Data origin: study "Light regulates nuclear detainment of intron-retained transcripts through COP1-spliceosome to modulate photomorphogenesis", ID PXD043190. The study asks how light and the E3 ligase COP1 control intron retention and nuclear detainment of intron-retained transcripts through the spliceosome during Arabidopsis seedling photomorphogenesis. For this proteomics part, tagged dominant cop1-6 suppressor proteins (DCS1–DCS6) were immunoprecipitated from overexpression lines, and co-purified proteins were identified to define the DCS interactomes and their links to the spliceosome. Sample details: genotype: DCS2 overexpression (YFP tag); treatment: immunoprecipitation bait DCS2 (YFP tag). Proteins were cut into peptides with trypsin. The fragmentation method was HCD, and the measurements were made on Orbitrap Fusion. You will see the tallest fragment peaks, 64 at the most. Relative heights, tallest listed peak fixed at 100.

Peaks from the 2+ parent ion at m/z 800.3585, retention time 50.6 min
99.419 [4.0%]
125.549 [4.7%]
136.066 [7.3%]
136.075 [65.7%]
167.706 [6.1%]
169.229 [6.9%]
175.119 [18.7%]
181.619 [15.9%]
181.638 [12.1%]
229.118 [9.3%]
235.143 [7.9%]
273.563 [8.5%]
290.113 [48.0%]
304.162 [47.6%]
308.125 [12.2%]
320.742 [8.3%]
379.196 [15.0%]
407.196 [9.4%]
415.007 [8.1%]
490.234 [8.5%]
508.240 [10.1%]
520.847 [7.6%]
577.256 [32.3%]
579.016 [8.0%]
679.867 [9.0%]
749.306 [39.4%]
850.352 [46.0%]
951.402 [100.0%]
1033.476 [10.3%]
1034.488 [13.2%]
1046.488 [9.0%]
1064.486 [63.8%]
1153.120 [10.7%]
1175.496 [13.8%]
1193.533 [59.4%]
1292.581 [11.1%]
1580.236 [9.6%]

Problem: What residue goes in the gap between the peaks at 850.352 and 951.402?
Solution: The interval measures 101.050 and matches threonine (T), residue mass 101.048.

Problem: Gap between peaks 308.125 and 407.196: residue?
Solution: The gap comes to 99.071. The residue that fits is valine (V), residue mass 99.068.

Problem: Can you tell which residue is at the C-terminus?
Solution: Arginine, R.

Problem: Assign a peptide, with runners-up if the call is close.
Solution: GSYVELTTGDASDER
Confidence: 99%
Could also be: none

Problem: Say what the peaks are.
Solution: 136.08 [Y immonium], 175.12 [y1], 229.12 [internal-VE], 290.11 [b3-18], 304.16 [y2], 308.13 [b3], 379.20 [a4], 407.20 [b4], 577.26 [y5], 749.31 [y7], 850.35 [y8], 951.40 [y9], 1064.49 [y10], 1193.53 [y11]

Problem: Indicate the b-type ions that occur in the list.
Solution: b3 and b4.